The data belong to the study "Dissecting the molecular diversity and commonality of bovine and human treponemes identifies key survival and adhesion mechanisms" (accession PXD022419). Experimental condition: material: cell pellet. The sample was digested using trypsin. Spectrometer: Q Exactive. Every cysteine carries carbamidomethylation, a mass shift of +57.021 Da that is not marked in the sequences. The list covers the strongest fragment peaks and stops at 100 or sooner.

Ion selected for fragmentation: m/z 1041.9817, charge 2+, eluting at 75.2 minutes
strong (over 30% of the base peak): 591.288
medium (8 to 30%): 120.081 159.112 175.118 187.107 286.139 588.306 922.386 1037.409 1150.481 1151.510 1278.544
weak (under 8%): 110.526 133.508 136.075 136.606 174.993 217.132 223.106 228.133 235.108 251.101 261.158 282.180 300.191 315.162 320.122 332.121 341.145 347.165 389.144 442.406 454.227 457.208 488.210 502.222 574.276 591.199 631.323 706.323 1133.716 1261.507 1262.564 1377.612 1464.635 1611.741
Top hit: SVLGDFSVQIDSEDPFGDR
How sure: 0.99
Alternatives: -
Modifications: none
Mass error: -2.6 ppm
Matched intensity: 79%
Bonds covered: 13 of 18
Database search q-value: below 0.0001
Neutral mass: 2081.949 Da
Marked peaks: 591.288 [y5+] | 159.112 [a2+] | 1278.544 [y11+] | 187.107 [b2+] | 175.118 [y1+] | 286.139 [LGD internal] | 120.081 [immonium F] | 1037.409 [y9+] | 922.386 [y8+] | 1150.481 [y10+] | 454.227 [b5-H2O+] | 1377.612 [y12+] | 235.108 [FS internal] | 1611.741 [y14+] | 300.191 [b3+] | 1464.635 [y13+] | 347.165 [y3+] | 706.323 [y6+] | 228.133 [VQ internal] | 282.180 [b3-H2O+] | 320.122 [GDF internal] | 315.162 [SVQ internal]